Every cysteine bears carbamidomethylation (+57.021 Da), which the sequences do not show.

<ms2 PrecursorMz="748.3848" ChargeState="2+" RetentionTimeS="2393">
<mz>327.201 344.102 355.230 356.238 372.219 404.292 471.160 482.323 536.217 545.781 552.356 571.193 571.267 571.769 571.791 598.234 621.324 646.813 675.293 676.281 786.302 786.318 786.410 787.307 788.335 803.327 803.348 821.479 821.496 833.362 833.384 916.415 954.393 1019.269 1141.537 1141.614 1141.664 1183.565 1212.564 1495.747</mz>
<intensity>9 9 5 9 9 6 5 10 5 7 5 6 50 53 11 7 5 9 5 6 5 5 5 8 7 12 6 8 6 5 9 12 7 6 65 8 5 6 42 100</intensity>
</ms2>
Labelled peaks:
803.33: y6
916.42: y7 +I
1141.54: y9 +PQ
571.27: y9++
1212.56: y10 +A
355.23: b4
821.50: b8
786.30: y6-NH3
1495.75: parent
571.77: y9++ iso1
First choice: LGLAPQIQDLY[Phospho]GK
Confidence in the match: 90%
Share of listed intensity explained: 63%
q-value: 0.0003
Protein: Ras GTPase-activating-like protein IQGAP1 (IQGAP1, P46940)
Location: 162-174
Neutral mass: 1494.755 Da
Order not fixed by the main ion series: L1-L3, P5-Q6, D9-K13

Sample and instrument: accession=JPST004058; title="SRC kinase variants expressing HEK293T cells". The sample originates from Homo sapiens. Sample conditions: strain: HEK293T; material: cell lysate; extract: TiO2 phosphopeptide enrichment. Digestion of the proteins employed trypsin.